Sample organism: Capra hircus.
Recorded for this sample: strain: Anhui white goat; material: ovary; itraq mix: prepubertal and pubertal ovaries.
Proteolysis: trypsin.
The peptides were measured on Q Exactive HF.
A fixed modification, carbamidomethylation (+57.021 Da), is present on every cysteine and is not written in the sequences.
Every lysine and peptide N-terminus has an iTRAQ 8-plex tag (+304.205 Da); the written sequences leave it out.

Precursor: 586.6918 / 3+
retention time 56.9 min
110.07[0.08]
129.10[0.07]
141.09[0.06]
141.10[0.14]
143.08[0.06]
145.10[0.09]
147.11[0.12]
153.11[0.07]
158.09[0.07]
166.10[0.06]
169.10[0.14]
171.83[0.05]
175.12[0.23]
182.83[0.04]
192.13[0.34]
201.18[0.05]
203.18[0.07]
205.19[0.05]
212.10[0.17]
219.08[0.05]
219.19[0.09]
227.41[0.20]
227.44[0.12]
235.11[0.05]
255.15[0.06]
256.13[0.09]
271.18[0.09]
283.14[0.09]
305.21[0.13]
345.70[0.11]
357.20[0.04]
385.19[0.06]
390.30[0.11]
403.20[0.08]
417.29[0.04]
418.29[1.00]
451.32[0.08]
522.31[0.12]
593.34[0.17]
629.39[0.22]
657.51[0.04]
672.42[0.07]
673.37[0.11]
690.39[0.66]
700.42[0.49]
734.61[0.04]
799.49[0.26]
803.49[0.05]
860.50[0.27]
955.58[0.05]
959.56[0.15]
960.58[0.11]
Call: LPGGAVVGIPASFLR (99%)
Mods: only the fixed ones | Theoretical neutral mass: 1757.0506 Da | Mass error: +1.7 ppm | Neutral mass: 1757.054 Da | Residues whose order the peaks leave open: P2-G4, S12-L14
Explained peaks: 141.10 int. PA-28, 158.09 y1-17, 169.10 int. PA, 175.12 y1, 212.10 int. PGG, 235.11 int. SF, 256.13 int. PAS, 271.18 y2-17, 283.14 int. PGGA, 305.21 cleaved tag, 345.70 y6(2+), 390.30 a1, 403.20 int. PASF, 418.29 b1, 522.31 y4, 593.34 y5, 629.39 b4, 673.37 y6-17, 690.39 y6, 700.42 b5, 799.49 b6, 803.49 y7, 860.50 y8, 955.58 b8, 959.56 y9